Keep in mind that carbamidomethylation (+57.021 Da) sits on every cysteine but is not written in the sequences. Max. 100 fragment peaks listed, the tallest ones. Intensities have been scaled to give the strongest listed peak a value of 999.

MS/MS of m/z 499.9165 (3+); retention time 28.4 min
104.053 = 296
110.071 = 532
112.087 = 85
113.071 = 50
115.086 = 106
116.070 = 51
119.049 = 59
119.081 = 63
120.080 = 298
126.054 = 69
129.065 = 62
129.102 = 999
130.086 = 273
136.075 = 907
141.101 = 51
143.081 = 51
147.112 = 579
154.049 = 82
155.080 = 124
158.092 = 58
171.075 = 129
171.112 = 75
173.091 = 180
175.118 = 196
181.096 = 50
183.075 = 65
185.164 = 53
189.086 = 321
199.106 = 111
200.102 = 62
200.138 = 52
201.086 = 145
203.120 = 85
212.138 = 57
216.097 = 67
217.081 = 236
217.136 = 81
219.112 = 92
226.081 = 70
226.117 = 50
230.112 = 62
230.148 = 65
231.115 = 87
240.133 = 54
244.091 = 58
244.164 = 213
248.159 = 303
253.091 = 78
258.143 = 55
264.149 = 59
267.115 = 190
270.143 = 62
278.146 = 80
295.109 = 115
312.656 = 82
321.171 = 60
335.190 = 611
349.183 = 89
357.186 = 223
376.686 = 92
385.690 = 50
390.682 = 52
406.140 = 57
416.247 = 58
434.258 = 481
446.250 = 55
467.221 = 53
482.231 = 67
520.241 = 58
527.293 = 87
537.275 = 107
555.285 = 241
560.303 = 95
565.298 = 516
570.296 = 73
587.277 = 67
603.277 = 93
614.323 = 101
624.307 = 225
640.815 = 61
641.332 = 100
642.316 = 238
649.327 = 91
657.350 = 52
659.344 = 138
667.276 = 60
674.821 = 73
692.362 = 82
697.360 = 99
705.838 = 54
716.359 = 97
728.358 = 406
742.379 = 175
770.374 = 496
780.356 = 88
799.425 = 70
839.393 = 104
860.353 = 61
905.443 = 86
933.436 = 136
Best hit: AERPTSQYMVSTK
Match probability: 0.99
Modifications: none | Elemental formula: C63H104N18O22S | Precursor mass error: -1.1 ppm | Share of listed intensity explained: 68% | Cleavages seen: 10 of 12 | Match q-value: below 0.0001 | Precursor neutral mass: 1496.728 Da | Order taken from the database: A1-E2, P4-T5
Peaks accounted for:
- 104.053: imm. M
- 112.087: imm. R-NH3
- 116.070: y2-NH3^2+
- 129.102: y1-H2O
- 130.086: y1-NH3
- 136.075: imm. Y
- 147.112: y1
- 171.075: internal TS-H2O
- 171.112: internal PT-CO
- 173.091: a2
- 181.096: internal PT-H2O
- 183.075: b2-H2O
- 189.086: internal TS
- 199.106: internal PT
- 201.086: b2
- 203.120: internal MV-CO
- 216.097: internal SQ
- 219.112: b4-NH3^2+
- 230.148: y2-H2O
- 231.115: internal MV
- 248.159: y2
- 267.115: internal YM-CO
- 278.146: b5^2+
- 295.109: internal YM
- 312.656: b6-H2O^2+
- 335.190: y3
- 357.186: b3
- 376.686: b7-H2O^2+
- 385.690: b7^2+
- 416.247: y4-H2O
- 434.258: y4
- 467.221: b8^2+
- 527.293: a5
- 537.275: b5-H2O
- 555.285: b5
- 565.298: y5
- 614.323: a6
- 624.307: b6-H2O
- 640.815: y11-NH3^2+
- 642.316: b6
- 649.327: y11^2+
- 728.358: y6
- 742.379: a7
- 770.374: b7
- 839.393: y7-NH3
- 905.443: a8
- 933.436: b8

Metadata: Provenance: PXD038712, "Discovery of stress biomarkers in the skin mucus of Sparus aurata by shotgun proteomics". The material is from Sparus aurata. Recorded for this sample: material: skin mucus; treatment: hypoxia. Digest: trypsin. Analysis was carried out on Q Exactive.